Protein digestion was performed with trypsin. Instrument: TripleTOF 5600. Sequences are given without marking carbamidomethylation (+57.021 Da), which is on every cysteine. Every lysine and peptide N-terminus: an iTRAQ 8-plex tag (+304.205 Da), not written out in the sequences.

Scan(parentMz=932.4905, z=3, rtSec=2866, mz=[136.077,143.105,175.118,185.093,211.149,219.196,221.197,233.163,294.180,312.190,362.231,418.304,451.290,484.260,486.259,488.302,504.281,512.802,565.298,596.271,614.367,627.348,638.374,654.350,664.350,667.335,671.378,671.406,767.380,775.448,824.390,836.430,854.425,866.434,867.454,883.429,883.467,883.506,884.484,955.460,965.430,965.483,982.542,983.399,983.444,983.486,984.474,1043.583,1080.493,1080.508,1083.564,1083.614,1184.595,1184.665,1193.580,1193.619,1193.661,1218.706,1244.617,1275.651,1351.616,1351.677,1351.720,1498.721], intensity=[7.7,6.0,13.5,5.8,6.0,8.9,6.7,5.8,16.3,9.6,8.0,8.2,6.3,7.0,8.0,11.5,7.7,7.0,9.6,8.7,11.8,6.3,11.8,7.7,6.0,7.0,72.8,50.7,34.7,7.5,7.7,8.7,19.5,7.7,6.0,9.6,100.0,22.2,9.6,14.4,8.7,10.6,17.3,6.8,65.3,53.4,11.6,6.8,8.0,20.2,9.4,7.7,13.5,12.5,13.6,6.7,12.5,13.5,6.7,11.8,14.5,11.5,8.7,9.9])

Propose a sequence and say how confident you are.
GFEESEPLTGFLTTVPDGPTQLR 99%

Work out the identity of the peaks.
{"175.12": "y1", "294.18": "internal PLT-H2O", "312.19": "internal PLT", "362.23": "b1", "614.37": "y5", "654.35": "y6-NH3", "671.38": "y6", "767.38": "b4", "854.43": "b5", "866.43": "y8-NH3", "883.47": "y8", "955.46": "a6", "965.43": "b6-H2O", "965.48": "y9-NH3", "982.54": "y9", "983.44": "b6", "1080.51": "b7", "1083.56": "y10", "1193.58": "b8", "1351.68": "b10", "1498.72": "b11"}

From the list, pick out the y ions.
y1, y5, y6, y8, y9 and y10.

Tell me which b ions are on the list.
b1, b4, b5, b6, b7, b8, b10 and b11.